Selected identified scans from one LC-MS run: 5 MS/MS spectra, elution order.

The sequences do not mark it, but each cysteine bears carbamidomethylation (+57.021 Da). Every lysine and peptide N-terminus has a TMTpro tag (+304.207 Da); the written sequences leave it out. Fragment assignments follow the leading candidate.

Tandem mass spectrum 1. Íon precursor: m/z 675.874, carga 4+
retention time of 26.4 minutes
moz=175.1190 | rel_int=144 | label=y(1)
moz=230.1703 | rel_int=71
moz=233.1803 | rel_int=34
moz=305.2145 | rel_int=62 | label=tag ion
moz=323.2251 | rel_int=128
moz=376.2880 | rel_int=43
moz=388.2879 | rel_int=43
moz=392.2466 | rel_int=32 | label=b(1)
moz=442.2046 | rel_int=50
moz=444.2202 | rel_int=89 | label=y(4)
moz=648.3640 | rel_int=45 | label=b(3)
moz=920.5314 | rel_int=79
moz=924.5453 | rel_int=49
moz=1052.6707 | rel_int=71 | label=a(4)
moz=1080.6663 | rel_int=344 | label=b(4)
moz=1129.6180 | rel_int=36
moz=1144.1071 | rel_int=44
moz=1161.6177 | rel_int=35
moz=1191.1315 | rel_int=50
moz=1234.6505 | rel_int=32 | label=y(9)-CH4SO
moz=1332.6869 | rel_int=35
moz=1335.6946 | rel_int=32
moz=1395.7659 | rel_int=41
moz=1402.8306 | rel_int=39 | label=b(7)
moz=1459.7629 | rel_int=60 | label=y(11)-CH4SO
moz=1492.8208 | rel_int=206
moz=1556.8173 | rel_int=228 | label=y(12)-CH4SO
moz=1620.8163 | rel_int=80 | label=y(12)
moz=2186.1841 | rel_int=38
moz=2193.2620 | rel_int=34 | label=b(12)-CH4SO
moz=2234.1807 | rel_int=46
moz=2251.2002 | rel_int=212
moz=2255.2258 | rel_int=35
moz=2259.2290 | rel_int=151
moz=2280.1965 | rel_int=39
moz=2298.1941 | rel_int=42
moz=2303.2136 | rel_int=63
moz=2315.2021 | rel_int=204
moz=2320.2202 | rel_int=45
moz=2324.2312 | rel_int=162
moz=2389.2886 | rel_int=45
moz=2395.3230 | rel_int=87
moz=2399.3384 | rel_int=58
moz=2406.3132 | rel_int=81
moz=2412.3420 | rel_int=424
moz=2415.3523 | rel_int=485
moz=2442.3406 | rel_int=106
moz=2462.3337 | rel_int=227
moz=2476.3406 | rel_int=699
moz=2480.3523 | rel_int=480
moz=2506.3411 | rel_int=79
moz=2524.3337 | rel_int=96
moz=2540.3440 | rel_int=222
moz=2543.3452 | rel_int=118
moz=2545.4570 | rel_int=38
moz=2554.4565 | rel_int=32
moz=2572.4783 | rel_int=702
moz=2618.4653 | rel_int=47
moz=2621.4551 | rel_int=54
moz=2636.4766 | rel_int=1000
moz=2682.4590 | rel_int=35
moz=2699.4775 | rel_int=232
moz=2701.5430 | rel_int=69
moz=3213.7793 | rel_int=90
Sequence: SQQKPPQGM(ox)AM(ox)KPGDR, 90%
Modifications: oxidation on M9 and oxidation on M11
Source protein: Phosphoacetylglucosamine mutase (Pgm3, A6I1U8)
Position in protein: 256-271
Stretches of unproven order: P5-Q7, G8-K12, P13-D15

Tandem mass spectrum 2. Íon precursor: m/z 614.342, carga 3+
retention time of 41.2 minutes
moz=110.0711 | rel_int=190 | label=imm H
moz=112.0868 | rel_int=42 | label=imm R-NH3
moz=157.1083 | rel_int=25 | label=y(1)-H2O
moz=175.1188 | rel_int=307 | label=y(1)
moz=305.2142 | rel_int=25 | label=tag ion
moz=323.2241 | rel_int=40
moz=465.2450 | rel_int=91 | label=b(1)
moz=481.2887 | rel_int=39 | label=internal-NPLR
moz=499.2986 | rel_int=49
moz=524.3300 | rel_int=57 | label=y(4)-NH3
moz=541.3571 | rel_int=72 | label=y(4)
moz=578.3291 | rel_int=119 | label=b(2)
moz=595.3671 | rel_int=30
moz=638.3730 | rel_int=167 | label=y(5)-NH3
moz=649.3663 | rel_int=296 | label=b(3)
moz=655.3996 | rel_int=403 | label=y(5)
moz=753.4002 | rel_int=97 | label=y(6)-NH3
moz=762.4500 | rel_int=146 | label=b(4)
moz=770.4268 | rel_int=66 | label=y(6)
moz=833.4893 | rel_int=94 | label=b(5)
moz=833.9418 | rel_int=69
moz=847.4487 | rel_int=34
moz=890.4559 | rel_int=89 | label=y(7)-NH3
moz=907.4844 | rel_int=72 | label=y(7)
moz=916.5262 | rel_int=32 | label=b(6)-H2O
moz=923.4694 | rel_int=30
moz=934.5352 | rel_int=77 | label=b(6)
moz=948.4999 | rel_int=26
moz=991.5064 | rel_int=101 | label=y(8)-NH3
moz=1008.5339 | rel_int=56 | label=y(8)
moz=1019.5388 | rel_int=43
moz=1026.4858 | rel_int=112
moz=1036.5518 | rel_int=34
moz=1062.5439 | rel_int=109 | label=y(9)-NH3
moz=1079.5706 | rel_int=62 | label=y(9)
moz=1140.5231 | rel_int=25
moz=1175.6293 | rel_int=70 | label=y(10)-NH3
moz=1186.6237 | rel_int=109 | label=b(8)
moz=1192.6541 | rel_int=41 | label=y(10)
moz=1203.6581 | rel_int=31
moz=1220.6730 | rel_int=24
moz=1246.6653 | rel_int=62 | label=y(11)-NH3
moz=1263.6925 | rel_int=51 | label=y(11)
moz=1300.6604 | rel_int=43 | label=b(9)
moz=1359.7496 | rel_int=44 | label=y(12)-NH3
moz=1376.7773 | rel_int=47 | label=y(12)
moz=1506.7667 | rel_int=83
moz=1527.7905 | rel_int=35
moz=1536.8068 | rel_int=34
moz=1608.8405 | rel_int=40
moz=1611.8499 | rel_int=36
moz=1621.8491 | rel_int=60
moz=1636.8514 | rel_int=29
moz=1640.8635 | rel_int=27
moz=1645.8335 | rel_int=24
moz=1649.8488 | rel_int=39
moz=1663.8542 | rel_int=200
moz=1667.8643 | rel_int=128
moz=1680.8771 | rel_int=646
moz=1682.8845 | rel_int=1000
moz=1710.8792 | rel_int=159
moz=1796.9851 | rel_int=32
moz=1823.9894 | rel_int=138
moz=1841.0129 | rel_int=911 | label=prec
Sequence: CLALATHDNPLRR, 99%
Modifications: only the fixed ones
Stretches of unproven order: P10-R12

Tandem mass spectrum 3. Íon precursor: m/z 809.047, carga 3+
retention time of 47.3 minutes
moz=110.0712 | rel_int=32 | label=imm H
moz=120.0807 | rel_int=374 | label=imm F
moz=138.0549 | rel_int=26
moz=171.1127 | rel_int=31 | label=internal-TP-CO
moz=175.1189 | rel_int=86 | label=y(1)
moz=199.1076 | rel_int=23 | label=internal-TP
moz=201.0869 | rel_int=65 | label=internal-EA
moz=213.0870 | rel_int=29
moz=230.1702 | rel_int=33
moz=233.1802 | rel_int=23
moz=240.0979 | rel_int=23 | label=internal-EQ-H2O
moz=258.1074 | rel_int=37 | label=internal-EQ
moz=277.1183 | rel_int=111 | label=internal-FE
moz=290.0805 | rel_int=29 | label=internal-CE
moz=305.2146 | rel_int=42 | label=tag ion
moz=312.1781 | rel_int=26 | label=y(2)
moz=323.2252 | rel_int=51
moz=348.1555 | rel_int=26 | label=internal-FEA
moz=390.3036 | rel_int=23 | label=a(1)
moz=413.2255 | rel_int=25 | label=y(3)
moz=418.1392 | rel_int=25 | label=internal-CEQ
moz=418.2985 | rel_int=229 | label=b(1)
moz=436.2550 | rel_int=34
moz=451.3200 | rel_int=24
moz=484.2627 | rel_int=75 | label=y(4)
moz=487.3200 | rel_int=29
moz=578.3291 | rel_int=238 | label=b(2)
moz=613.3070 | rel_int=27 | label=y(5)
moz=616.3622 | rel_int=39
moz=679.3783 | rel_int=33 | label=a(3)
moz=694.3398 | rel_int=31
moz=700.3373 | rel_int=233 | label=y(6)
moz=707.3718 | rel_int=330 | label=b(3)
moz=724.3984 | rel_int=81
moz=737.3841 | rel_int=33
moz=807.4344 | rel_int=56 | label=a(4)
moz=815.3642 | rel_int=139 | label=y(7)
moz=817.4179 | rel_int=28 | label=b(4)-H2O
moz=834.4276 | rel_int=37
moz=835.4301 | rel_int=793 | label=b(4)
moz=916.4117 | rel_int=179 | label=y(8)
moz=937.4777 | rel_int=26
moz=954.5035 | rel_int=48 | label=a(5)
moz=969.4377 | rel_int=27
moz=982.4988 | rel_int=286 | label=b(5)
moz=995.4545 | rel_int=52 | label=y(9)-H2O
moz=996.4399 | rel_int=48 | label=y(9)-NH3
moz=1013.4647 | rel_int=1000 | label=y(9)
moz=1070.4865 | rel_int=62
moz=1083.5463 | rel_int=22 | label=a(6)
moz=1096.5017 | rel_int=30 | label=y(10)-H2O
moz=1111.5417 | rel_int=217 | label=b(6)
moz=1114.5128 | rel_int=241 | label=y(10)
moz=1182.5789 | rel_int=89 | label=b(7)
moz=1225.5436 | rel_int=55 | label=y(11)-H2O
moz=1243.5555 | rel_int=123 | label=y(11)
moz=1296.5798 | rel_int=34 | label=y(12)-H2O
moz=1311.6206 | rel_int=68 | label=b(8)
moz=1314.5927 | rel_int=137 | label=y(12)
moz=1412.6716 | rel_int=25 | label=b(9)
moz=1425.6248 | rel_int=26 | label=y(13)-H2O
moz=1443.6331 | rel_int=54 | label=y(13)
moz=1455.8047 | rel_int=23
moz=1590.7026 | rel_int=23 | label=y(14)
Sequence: ICEQFEAETPTDSEATHR, 99%
Modifications: only the fixed ones
Stretches of unproven order: none

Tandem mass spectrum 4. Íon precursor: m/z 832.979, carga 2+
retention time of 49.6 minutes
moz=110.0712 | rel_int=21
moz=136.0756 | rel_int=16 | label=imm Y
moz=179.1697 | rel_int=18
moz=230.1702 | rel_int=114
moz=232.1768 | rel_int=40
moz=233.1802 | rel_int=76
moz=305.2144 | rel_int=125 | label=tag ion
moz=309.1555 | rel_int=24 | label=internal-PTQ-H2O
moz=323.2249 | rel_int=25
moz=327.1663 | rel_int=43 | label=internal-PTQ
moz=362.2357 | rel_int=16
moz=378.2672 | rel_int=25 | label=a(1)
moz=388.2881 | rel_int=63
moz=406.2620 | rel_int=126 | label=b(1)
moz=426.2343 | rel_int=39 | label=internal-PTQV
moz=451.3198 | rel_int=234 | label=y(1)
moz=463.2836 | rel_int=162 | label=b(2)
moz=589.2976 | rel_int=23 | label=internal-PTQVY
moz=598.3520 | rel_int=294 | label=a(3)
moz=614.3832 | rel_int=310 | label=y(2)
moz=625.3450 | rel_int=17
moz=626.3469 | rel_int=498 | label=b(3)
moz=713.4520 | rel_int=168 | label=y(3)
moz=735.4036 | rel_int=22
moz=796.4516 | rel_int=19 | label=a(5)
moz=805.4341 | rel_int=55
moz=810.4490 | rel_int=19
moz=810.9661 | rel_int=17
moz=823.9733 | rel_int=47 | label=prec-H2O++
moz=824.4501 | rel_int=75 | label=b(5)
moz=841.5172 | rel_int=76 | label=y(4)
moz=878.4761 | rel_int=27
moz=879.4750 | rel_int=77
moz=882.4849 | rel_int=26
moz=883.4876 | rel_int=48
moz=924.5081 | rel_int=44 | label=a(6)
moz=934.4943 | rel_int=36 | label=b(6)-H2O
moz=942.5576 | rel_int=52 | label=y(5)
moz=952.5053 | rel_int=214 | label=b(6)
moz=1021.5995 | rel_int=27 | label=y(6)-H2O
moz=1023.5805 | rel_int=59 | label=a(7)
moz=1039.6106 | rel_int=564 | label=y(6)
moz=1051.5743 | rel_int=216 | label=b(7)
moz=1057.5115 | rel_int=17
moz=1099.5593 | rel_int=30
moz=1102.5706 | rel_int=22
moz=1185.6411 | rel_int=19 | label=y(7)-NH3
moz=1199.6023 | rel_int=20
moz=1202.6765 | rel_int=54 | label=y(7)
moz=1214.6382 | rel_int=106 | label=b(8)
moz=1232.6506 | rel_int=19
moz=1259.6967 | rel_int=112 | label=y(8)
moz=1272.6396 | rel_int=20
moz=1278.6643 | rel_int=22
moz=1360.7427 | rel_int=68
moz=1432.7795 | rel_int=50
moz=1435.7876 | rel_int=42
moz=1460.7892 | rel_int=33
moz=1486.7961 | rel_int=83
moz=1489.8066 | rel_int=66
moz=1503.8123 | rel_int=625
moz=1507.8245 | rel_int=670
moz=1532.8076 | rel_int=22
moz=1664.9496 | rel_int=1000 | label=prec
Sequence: TGYPTQVYK, 99%
Modifications: only the fixed ones
Source protein: Signal-induced proliferation-associated 1 like 3 (Sipa1l3, F1LYG2)
Position in protein: 1403-1411
Stretches of unproven order: none

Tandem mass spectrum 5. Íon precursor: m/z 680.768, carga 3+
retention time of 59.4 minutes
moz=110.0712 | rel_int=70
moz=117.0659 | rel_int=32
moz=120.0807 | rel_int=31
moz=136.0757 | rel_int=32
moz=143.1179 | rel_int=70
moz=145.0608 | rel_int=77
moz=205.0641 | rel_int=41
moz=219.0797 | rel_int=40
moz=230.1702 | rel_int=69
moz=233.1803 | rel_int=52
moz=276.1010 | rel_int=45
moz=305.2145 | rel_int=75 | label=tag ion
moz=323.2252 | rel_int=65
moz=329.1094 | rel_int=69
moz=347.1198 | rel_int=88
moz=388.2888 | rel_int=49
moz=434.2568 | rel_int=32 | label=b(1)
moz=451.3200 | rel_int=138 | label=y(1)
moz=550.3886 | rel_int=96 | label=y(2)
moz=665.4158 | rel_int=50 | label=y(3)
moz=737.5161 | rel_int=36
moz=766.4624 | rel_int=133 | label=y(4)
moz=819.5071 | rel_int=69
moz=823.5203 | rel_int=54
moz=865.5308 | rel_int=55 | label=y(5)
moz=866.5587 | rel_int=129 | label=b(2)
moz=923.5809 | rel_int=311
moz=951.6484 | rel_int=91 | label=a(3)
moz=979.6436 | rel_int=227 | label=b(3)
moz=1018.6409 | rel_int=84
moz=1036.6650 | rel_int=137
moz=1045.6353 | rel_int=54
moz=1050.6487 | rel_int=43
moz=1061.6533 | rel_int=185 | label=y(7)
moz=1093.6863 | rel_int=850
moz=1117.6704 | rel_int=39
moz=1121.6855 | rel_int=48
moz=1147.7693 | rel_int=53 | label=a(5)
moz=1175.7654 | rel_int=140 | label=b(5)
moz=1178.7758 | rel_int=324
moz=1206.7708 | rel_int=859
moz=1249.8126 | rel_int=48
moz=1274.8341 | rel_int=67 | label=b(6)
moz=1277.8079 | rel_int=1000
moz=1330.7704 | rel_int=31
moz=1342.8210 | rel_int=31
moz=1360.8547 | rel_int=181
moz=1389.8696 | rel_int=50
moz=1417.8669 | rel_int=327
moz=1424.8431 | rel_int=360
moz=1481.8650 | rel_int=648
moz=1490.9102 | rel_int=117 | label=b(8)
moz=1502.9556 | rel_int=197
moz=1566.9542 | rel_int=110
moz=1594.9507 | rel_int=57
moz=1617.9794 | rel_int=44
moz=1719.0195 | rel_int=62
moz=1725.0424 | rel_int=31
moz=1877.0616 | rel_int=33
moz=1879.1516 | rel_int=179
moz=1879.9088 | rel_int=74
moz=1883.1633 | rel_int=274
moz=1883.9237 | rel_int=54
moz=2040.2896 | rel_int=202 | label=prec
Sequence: EKIPVVTDVK, 99%
Modifications: only the fixed ones
Source protein: Amino acid transporter (Slc1a4, A6JQ21)
Position in protein: 207-216
Stretches of unproven order: P4-V5

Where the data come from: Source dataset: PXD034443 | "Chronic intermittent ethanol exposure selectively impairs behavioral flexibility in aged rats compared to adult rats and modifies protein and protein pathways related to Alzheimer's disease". The sample originates from Rattus norvegicus. Conditions of this sample: material: hippocampus; time: aged (70 weeks old at start); tmt mix: ethanol gavage and water gavage rats; fraction: 9. The digesting enzyme was trypsin. The instrument used was Q Exactive HF.